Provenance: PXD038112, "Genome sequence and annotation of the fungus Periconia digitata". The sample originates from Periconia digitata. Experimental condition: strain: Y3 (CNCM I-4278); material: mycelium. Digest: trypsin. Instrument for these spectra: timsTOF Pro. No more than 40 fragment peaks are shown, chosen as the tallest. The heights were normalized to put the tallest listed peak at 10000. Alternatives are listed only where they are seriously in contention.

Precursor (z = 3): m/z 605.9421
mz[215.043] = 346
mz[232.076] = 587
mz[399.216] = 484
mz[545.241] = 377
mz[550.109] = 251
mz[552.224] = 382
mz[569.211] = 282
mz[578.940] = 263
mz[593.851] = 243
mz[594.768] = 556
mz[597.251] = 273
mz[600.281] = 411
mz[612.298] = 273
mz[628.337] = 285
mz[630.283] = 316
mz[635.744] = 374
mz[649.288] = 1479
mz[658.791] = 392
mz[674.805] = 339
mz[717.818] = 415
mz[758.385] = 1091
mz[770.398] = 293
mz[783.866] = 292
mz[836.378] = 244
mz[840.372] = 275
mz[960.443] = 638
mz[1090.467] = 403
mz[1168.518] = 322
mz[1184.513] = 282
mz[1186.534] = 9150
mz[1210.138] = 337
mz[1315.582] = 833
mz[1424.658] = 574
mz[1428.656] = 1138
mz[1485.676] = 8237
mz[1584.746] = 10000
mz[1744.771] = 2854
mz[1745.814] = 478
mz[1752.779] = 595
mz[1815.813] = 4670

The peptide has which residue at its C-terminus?
It is lysine (K).

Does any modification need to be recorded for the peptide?
Yes, namely carbamidomethylation on C2.

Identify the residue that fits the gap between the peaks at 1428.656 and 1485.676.
Spacing 57.020 -> glycine (G), residue mass 57.021.

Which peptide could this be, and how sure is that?
  AC[+57.0215]VGLEPESDMTLEHK (confidence 0.99)

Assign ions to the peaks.
- y14, 1584.746
- y10, 1186.534
- y13, 1485.676
- precursor, 1815.813
- y15, 1744.771
- y11-H2O^2, 649.288
- y12, 1428.656
- y6, 758.385
- y11, 1315.582
- y8, 960.443
- b2, 232.076
- precursor-NH3^3, 600.281
- y9^2, 545.241
- y10-H2O, 1168.518
- b6, 630.283
- y14-H2O^2, 783.866

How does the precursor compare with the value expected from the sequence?
Theory gives m/z 605.9466; the error is then -7.4 ppm.